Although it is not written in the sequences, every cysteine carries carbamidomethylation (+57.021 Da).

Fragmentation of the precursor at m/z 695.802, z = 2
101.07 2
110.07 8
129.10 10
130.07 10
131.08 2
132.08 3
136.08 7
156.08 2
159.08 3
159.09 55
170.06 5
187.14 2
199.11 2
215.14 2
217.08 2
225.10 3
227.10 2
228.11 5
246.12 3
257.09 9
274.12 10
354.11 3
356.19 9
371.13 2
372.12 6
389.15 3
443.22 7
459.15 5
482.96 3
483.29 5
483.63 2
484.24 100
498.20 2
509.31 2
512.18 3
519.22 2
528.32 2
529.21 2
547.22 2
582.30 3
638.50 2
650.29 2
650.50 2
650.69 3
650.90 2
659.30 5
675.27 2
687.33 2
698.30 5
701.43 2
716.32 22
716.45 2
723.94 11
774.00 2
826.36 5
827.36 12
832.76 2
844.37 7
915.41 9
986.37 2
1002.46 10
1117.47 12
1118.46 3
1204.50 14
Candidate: WSDSAQGSESHSL, probability 99%
Explained intensity: 47%; Species: Homo sapiens; Measured neutral mass: 1389.589 Da; Residues the ladder does not order: S8-E9, H11-L13
Peaks accounted for: 101.07 (imm(Q)); 110.07 (imm(H)); 159.09 (imm(W)); 217.08 (internal-SE); 225.10 (internal-SH); 246.12 (a2+); 274.12 (b2+); 356.19 (y3+); 371.13 (b3-H2O+); 389.15 (b3+); 443.22 (y4+); 519.22 (a5+); 529.21 (b5-H2O+); 547.22 (b5+); 659.30 (y6+); 675.27 (b6+); 698.30 (y7-H2O+); 716.32 (y7+); 826.36 (y8-H2O+); 827.36 (y8-NH3+); 844.37 (y8+); 915.41 (y9+); 1002.46 (y10+); 1117.47 (y11+); 1204.50 (y12+)

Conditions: Sample organism: Homo sapiens. Sample details: material: glioblastoma cell line cells. The experiment used HCD for fragmentation.